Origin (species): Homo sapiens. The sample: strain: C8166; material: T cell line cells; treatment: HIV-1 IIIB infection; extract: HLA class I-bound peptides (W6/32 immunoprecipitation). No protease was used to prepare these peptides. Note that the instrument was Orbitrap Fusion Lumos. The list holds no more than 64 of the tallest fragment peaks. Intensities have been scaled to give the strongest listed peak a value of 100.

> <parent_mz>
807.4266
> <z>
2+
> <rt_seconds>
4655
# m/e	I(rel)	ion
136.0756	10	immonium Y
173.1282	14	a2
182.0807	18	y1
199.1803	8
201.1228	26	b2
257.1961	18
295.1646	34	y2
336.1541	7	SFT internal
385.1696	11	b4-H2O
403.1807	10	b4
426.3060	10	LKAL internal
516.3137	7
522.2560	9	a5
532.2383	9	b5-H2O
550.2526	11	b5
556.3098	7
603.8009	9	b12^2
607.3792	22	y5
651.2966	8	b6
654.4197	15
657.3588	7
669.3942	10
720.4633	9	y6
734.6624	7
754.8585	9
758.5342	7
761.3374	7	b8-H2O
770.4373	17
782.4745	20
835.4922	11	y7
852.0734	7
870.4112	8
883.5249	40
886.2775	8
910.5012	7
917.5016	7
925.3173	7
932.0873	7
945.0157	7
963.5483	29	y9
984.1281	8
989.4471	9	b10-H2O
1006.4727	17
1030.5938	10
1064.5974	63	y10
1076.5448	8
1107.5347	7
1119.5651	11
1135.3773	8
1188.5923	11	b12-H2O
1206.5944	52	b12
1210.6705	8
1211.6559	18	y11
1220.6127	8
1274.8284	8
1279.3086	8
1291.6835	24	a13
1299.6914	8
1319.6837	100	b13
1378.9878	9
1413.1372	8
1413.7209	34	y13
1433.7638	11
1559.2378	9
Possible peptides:
1. VTDSFTGADLKALLY (99%)
Mods: none; Mass error: +2.4 ppm; Matched intensity: 61%; From protein: Peroxisomal ATPase PEX1 (PEX1, O43933); Position in protein: 1038-1052; Organism: Homo sapiens; Measured neutral mass: 1612.839 Da; Order not shown by the fragments: V1-T2, D3-S4, G7-A8, K11-A12